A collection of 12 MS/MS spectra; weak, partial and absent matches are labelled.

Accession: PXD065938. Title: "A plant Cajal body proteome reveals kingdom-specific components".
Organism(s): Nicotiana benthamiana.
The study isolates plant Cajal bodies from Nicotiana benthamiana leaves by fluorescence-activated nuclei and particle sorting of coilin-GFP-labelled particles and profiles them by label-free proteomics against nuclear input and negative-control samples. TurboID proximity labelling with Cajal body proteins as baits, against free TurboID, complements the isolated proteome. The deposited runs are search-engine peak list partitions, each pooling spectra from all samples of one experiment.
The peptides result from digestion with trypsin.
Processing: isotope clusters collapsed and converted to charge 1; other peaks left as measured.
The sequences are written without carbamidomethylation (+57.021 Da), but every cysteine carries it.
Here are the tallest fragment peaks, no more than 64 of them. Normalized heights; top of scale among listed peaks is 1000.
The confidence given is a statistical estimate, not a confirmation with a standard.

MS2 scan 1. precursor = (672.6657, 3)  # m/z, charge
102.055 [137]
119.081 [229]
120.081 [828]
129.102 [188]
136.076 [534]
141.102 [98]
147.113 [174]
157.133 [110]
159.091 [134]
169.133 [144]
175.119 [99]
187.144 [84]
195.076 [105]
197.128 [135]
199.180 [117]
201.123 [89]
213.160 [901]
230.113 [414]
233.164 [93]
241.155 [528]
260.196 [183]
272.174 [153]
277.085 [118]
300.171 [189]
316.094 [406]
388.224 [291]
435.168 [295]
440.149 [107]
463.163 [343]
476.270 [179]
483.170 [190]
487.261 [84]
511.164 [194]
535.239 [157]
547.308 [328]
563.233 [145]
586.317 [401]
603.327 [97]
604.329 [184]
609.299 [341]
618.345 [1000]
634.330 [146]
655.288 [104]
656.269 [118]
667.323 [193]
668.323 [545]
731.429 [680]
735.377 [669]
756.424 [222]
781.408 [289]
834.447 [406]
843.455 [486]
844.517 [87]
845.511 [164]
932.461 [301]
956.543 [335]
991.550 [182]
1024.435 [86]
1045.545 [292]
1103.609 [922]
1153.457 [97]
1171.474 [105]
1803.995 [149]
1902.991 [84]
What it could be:
1) TQWNTTYEM(+15.99)LLAASELK as its M+1 isotope (0.99)
Monoisotopic mass: 2013.9717 Da
Intensity explained: 27%
Backbone bonds with an ion: 9 of 16
Neutral mass: 2014.975 Da (M+1 peak)
Assigned peaks:
imm. E: 102.055
y1-H2O: 129.102
imm. Y: 136.076
y1: 147.113
imm. W: 159.091
b2: 230.113
y2: 260.196
internal-YEM(+15.99): 440.149
y4: 476.270
y5: 547.308
y6: 618.345
y7: 731.429
y8: 844.517
y9: 991.550
b8: 1024.435
b9-H2O: 1153.457
b9: 1171.474

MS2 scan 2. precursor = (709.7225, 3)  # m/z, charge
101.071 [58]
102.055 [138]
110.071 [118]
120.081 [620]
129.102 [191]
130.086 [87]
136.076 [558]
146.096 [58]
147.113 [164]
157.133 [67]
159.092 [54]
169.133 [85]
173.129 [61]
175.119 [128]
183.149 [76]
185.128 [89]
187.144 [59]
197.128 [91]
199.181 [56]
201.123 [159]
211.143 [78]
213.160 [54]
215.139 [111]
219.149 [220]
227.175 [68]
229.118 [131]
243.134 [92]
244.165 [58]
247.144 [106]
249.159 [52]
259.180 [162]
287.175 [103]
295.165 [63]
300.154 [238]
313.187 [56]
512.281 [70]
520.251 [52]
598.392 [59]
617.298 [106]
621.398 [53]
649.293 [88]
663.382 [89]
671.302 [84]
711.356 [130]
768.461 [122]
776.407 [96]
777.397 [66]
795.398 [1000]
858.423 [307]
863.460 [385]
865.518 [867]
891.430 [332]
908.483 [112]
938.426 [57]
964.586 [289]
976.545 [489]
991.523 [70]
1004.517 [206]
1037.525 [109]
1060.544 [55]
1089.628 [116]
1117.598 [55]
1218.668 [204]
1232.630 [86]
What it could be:
1) VEIAHIAELIELPADHVEK as its M+1 isotope (0.99)
Monoisotopic mass: 2125.1419 Da
Intensity explained: 36%
Backbone bonds with an ion: 9 of 18
Neutral mass: 2126.146 Da (M+1 peak)
Assigned peaks:
imm. E: 102.055
imm. H: 110.071
y1-H2O: 129.102
y1-NH3: 130.086
y1: 147.113
a2: 201.123
b2: 229.118
y4: 512.281
internal-PADHV: 520.251
internal-PADHVE: 649.293
b6: 663.382
y7: 795.398
b8: 863.460
y8: 908.483
b9: 976.545
y9: 1037.525
b10: 1089.628
b11: 1218.668

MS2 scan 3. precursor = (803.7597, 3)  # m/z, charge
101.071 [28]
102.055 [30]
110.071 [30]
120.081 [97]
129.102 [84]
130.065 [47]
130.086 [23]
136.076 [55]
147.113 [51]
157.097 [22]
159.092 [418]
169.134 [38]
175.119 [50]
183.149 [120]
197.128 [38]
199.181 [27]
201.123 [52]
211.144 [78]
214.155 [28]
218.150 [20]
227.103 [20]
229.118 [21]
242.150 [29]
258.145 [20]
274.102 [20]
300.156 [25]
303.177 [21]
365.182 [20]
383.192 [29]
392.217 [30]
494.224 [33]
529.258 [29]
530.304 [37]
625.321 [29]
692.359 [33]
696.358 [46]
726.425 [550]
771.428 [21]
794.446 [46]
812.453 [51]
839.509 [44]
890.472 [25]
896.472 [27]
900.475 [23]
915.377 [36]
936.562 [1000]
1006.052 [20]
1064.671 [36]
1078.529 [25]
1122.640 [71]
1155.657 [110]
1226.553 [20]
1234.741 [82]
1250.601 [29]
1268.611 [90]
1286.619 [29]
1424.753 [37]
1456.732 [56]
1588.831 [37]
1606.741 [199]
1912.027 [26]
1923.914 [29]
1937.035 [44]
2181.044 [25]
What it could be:
1) QLGTEIAVTGDNSWPLPVNIQR as its M+1 isotope (0.90)
Monoisotopic mass: 2407.2496 Da
Intensity explained: 67%
Backbone bonds with an ion: 10 of 21
Neutral mass: 2408.257 Da (M+1 peak)
Assigned peaks:
a1: 101.071
imm. E: 102.055
imm. W: 159.092
internal-PV-CO: 169.134
y1: 175.119
internal-PL-CO: 183.149
internal-PV: 197.128
internal-VT: 201.123
internal-PL: 211.144
a2: 214.155
b2: 242.150
internal-VTG: 258.145
internal-TGD: 274.102
y2: 303.177
b4-NH3: 383.192
b5: 529.258
y4: 530.304
b6-NH3: 625.321
b7-NH3: 696.358
y6: 726.425
b8-H2O: 794.446
b8: 812.453
y7: 839.509
b9-NH3: 896.472
y8: 936.562
y9: 1122.640
b13-H2O: 1268.611
b13: 1286.619

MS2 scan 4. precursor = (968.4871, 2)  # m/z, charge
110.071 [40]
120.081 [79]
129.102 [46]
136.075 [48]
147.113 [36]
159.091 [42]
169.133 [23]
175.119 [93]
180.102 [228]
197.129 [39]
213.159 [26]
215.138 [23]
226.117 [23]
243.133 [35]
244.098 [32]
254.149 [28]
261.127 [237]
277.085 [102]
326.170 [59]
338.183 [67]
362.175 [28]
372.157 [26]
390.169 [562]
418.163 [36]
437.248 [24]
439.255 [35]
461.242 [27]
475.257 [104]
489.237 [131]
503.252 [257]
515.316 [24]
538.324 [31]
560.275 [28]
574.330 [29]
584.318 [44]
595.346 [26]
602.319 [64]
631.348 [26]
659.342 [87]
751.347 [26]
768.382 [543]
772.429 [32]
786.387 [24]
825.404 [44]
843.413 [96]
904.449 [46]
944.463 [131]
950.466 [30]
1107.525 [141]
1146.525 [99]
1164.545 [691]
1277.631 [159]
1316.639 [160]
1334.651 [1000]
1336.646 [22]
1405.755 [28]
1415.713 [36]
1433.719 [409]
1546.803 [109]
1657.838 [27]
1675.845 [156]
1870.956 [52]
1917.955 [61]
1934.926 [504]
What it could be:
1) IM(+15.99)ELVGLGYTGW(+15.99)FVYR (0.75)
Neutral mass: 1934.960 Da
Assigned peaks:
imm. F: 120.081
imm. Y: 136.075
imm. W: 159.091
y1: 175.119
b2-CH4SO: 197.129
internal-LV: 213.159
internal-EL-CO: 215.138
internal-EL: 243.133
b2: 261.127
internal-M(+15.99)E: 277.085
b3-CH4SO: 326.170
y2: 338.183
a3: 362.175
b3-H2O: 372.157
b3: 390.169
y3: 437.248
b4-CH4SO: 439.255
a4: 475.257
internal-M(+15.99)ELV: 489.237
b4: 503.252
b5-CH4SO: 538.324
a5: 574.330
y4: 584.318
b6-CH4SO: 595.346
b5: 602.319
a6: 631.348
b6: 659.342
b7: 772.429
y5: 786.387
y6: 843.413
y7: 944.463
y8: 1107.525
y9-H2O: 1146.525
y9: 1164.545
y10: 1277.631
y11-H2O: 1316.639
y11: 1334.651
y12-H2O: 1415.713
y12: 1433.719
y13: 1546.803
y14-H2O: 1657.838
y14: 1675.845

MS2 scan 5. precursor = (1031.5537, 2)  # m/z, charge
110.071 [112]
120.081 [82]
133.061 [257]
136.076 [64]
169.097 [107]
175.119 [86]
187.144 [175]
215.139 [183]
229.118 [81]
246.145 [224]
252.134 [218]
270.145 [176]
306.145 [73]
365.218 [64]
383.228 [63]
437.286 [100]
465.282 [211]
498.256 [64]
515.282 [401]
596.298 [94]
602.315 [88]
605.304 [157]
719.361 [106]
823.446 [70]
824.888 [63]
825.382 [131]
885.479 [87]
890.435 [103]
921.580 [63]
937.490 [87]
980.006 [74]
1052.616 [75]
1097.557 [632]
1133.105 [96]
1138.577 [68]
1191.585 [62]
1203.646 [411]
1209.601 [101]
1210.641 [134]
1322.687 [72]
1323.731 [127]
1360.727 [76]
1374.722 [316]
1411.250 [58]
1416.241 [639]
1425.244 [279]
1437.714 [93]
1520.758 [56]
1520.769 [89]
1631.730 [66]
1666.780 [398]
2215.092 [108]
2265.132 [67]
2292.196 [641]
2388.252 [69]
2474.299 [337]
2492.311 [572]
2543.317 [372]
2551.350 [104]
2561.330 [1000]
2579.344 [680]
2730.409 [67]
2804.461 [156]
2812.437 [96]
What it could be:
1) FAFVSSVLLPDGTPDVQLR as its M+1 isotope (0.70)
Neutral mass: 2061.093 Da (M+1 peak)
Assigned peaks:
imm. F: 120.081
y1: 175.119
y8: 885.479
y10: 1097.557
y11: 1210.641
y12: 1323.731

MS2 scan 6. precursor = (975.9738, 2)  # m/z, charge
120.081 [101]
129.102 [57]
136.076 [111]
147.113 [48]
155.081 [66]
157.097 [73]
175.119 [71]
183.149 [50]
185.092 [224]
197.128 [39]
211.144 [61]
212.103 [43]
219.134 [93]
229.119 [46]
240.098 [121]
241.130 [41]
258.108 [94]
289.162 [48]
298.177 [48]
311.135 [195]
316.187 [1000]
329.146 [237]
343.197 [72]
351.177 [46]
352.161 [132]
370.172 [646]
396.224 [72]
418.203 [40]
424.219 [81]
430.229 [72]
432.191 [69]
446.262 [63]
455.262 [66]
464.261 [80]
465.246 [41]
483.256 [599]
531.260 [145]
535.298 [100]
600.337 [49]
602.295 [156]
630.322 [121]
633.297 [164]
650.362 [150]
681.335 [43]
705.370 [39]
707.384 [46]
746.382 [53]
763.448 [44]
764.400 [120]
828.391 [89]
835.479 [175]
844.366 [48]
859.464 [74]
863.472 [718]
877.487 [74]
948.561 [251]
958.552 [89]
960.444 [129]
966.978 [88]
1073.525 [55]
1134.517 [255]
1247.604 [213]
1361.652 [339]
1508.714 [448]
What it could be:
1) EQAIFNLCDLLSQENR as its M+1 isotope (0.99)
Monoisotopic mass: 1948.9313 Da
Intensity explained: 28%
Backbone bonds with an ion: 12 of 15
Neutral mass: 1949.933 Da (M+1 peak)
Assigned peaks:
imm. F: 120.081
y1: 175.119
b2-H2O: 240.098
b2: 258.108
y2: 289.162
b3-H2O: 311.135
b3: 329.146
y3: 418.203
b4-H2O: 424.219
y5: 633.297
y11 2+: 681.335
y6: 746.382
y7: 859.464
y9: 1134.517
y10: 1247.604
y11: 1361.652
y12: 1508.714

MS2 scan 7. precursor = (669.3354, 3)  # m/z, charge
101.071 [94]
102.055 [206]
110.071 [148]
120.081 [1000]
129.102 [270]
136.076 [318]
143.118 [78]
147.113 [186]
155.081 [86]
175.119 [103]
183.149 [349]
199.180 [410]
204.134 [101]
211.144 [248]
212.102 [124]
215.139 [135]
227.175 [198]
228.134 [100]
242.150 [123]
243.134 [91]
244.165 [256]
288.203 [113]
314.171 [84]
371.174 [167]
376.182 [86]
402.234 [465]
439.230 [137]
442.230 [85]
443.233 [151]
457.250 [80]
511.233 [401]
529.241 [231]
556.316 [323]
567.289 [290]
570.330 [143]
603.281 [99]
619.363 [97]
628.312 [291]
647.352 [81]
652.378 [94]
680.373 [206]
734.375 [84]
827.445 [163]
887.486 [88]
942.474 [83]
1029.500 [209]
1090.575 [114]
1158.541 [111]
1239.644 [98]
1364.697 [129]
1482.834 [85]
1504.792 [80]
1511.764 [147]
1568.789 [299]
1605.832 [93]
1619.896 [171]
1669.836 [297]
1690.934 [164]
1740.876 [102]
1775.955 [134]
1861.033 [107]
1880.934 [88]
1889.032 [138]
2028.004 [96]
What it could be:
1) ELSQYLLESDFLQTYR as its M+1 isotope (0.99)
Monoisotopic mass: 2003.9840 Da
Intensity explained: 29%
Backbone bonds with an ion: 10 of 15
Neutral mass: 2004.984 Da (M+1 peak)
Assigned peaks:
imm. Q: 101.071
a1: 102.055
imm. F: 120.081
imm. Y: 136.076
y1: 175.119
a2: 215.139
b2: 243.134
y3: 439.230
y4: 567.289
b5-H2O: 603.281
y5: 680.373
b6: 734.375
y6: 827.445
y7: 942.474
y8: 1029.500
y9: 1158.541

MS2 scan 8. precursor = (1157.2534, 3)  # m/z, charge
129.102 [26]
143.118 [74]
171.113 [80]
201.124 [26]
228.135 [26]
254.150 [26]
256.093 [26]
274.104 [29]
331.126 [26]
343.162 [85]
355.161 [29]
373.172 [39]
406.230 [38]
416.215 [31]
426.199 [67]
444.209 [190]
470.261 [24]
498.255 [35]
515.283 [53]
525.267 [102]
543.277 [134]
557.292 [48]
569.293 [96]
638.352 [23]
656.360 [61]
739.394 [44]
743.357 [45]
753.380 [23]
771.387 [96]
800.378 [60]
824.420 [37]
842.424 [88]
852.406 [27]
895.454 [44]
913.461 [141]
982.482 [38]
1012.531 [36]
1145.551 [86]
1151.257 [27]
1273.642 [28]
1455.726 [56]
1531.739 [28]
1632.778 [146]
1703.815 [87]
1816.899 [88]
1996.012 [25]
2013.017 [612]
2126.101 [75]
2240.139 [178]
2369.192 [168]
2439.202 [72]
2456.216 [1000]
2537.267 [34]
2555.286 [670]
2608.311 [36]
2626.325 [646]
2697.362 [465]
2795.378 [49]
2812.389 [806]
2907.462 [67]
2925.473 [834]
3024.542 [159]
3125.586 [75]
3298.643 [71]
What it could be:
1) AVGDTVLDAAVSENLPVLATEEKYNEAVYSTAK as its M+2 isotope (0.99)
Monoisotopic mass: 3466.7355 Da
Intensity explained: 95%
Backbone bonds with an ion: 24 of 32
Neutral mass: 3468.738 Da (M+2 peak)
Assigned peaks:
y1-H2O: 129.102
a2: 143.118
b2: 171.113
y2-NH3: 201.124
b3: 228.135
internal-GDT-H2O: 256.093
internal-GDT: 274.104
internal-SEN: 331.126
b4: 343.162
internal-VGDT: 373.172
y4: 406.230
a5: 416.215
b5-H2O: 426.199
b5: 444.209
a6: 515.283
b6-H2O: 525.267
b6: 543.277
y5: 569.293
b7-H2O: 638.352
b7: 656.360
y7: 739.394
b8-H2O: 753.380
b8: 771.387
b9-H2O: 824.420
b9: 842.424
y15 2+: 852.406
b10-H2O: 895.454
b10: 913.461
y9: 982.482
b11: 1012.531
y10: 1145.551
y11: 1273.642
b15: 1455.726
y13: 1531.739
y14: 1632.778
y15: 1703.815
y16: 1816.899
y18: 2013.017
y19: 2126.101
y20: 2240.139
y21: 2369.192
y22-NH3: 2439.202
y22: 2456.216
y23-H2O: 2537.267
y23: 2555.286
y24-H2O: 2608.311
y24: 2626.325
y25: 2697.362
y26-NH3: 2795.378
y26: 2812.389
y27-H2O: 2907.462
y27: 2925.473
y28: 3024.542
y29: 3125.586

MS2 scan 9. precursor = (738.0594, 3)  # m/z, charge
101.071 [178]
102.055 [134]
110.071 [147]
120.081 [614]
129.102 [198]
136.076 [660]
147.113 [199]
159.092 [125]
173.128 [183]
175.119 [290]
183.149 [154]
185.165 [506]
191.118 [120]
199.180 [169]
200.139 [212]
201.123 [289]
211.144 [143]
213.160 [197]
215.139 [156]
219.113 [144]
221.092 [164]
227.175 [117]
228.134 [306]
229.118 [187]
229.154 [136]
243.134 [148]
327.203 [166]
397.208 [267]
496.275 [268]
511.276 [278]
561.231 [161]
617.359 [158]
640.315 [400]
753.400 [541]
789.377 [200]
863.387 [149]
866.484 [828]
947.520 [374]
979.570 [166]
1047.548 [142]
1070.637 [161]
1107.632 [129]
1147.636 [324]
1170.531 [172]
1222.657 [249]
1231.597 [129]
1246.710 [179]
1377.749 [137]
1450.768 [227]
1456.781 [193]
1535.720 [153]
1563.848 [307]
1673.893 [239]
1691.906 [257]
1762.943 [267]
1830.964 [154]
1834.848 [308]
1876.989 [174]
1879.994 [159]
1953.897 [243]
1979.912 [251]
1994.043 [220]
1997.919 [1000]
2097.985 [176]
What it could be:
1) YGLNAQLDIDQILLEAQHR as its M+2 isotope (0.99)
Monoisotopic mass: 2209.1491 Da
Intensity explained: 37%
Backbone bonds with an ion: 14 of 18
Neutral mass: 2211.156 Da (M+2 peak)
Assigned peaks:
imm. Q: 101.071
imm. E: 102.055
imm. H: 110.071
imm. Y: 136.076
y1: 175.119
b2: 221.092
y4: 511.276
y5: 640.315
y6: 753.400
y7: 866.484
y8: 979.570
y9: 1107.632
y10: 1222.657
b11: 1231.597
y12: 1450.768
y13: 1563.848
y14-H2O: 1673.893
y14: 1691.906
y15: 1762.943
y16: 1876.989

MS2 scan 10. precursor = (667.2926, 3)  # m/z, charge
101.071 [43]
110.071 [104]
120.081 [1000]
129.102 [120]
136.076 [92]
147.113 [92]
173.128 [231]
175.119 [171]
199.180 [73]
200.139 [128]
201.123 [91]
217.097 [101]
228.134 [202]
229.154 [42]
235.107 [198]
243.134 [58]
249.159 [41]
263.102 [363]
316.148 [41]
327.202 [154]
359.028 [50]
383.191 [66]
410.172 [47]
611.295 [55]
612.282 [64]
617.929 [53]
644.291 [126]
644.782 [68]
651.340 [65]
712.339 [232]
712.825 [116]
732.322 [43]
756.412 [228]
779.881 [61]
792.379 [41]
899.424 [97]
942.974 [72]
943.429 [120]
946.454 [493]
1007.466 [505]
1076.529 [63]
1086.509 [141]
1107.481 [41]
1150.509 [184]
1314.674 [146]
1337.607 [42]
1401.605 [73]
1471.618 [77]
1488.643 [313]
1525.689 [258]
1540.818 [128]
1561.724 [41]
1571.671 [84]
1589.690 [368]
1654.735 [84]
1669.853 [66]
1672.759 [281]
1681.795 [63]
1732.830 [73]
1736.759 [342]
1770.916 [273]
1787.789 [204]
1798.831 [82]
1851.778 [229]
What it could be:
1) FDFTSNHGM(+15.99)PHTCIYR as its M+1 isotope (0.99)
Monoisotopic mass: 1997.8513 Da
Intensity explained: 58%
Backbone bonds with an ion: 11 of 15
Neutral mass: 1998.856 Da (M+1 peak)
Assigned peaks:
imm. H: 110.071
imm. F: 120.081
imm. Y: 136.076
y1: 175.119
a2: 235.107
b2: 263.102
b3: 410.172
y4: 611.295
y15 3+: 617.929
y10 2+: 644.291
y5: 712.339
y7: 946.454
y9-CH4SO: 1086.509
y9: 1150.509
y11-CH4SO: 1337.607
y11: 1401.605
y12-NH3: 1471.618
y12: 1488.643
y13-CH4SO: 1525.689
y13-H2O: 1571.671
y13: 1589.690
y14-CH4SO: 1672.759
y14: 1736.759
y15-CH4SO: 1787.789
y15: 1851.778

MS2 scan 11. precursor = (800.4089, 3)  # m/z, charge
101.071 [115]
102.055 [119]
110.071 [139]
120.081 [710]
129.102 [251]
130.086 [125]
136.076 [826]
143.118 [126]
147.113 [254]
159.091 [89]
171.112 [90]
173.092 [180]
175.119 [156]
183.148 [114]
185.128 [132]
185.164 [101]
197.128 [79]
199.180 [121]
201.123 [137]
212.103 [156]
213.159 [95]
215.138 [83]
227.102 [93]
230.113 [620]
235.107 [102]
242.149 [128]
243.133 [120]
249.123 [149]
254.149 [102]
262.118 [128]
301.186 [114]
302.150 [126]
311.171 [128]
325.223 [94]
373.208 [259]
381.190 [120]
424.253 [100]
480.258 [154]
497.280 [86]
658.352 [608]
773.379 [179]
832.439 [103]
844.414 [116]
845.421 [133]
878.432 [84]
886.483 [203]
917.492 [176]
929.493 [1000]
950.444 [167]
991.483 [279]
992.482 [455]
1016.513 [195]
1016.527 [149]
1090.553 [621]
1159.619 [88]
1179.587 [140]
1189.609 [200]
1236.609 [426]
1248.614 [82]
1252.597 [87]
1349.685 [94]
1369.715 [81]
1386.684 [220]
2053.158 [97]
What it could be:
1) ATFASTELEVLGYSPDESILQK as its M+1 isotope (0.90)
Monoisotopic mass: 2397.1951 Da
Intensity explained: 37%
Backbone bonds with an ion: 9 of 21
Neutral mass: 2398.205 Da (M+1 peak)
Assigned peaks:
imm. Q: 101.071
imm. E: 102.055
imm. F: 120.081
y1-H2O: 129.102
y1-NH3: 130.086
imm. Y: 136.076
y1: 147.113
b2: 173.092
b3-H2O: 302.150
y7: 832.439
y8: 929.493
b9: 950.444
y9: 1016.527
y10: 1179.587
y11: 1236.609
y12: 1349.685

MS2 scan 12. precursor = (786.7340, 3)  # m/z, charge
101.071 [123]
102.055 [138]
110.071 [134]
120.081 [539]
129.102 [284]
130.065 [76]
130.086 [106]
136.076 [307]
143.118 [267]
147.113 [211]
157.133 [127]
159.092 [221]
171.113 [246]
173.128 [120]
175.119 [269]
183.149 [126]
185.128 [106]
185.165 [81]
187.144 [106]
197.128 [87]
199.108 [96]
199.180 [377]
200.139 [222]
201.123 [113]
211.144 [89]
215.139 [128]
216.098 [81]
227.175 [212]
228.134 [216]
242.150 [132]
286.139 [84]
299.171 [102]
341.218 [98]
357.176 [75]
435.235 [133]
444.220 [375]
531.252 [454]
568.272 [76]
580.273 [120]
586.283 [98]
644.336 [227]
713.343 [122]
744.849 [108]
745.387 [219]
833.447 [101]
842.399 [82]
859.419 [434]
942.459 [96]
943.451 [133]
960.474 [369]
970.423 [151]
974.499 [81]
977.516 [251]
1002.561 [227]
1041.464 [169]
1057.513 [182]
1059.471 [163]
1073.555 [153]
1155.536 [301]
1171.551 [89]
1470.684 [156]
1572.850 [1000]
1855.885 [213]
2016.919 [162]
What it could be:
1) LIPTTGTGAWESALTNTLSPGDR (0.90)
Monoisotopic mass: 2357.1863 Da
Intensity explained: 34%
Backbone bonds with an ion: 9 of 22
Neutral mass: 2357.180 Da
Assigned peaks:
imm. E: 102.055
imm. W: 159.092
y1: 175.119
a2: 199.180
internal-GTG: 216.098
b2: 227.175
internal-PTTG: 357.176
y4: 444.220
y5: 531.252
y6: 644.336
y7: 745.387
y8-NH3: 842.399
y8: 859.419
y9-H2O: 942.459
y9-NH3: 943.451
y9: 960.474
y21-H2O 2+: 1057.513
y10: 1073.555